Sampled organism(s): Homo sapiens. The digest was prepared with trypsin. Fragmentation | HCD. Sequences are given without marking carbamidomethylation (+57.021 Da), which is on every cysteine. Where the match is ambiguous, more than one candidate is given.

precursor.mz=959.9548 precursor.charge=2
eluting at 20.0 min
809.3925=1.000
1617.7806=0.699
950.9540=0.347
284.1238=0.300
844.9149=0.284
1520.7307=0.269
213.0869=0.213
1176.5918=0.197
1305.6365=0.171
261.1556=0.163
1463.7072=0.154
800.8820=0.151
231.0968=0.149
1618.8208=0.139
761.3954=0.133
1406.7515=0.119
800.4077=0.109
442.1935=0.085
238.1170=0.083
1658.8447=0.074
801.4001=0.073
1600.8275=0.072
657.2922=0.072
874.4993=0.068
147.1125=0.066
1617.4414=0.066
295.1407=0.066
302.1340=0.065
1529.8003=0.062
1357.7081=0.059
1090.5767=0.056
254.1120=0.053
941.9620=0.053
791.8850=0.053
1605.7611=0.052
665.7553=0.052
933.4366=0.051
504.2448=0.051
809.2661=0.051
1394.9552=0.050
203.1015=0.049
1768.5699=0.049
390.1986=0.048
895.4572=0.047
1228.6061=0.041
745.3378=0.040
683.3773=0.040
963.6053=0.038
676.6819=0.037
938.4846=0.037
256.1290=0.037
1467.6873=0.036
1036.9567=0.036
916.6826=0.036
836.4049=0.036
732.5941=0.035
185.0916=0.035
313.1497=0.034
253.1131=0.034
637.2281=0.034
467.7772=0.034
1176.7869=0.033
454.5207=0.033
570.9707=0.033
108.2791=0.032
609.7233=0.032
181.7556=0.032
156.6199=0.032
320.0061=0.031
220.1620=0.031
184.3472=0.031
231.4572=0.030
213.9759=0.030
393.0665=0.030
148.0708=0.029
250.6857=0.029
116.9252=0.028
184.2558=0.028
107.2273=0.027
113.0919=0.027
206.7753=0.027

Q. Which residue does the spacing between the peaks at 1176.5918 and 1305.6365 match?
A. For a gap of 129.0447, the match is glutamate (E), with residue mass 129.0426.

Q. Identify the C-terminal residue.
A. K, lysine.

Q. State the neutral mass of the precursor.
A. A neutral mass of 1917.895 Da follows from (m/z − 1.00728) × 2.

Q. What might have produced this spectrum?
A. {"ETAPGGTESQSLRTNENK": 0.99}

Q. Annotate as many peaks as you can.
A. y1 147.11, a2 203.10, b2-18 213.09, b2 231.10, y2 261.16, b3-18 284.12, b3 302.13, int. PGGT 313.15, y3 390.20, int. PGGTE 442.19, y4 504.24, y6 761.40, y15-17(2+) 800.88, y15(2+) 809.39, y16-17(2+) 836.40, y16(2+) 844.91, parent-18(2+) 950.95, y10 1176.59, y11 1305.64, y13 1463.71, y14 1520.73, y15 1617.78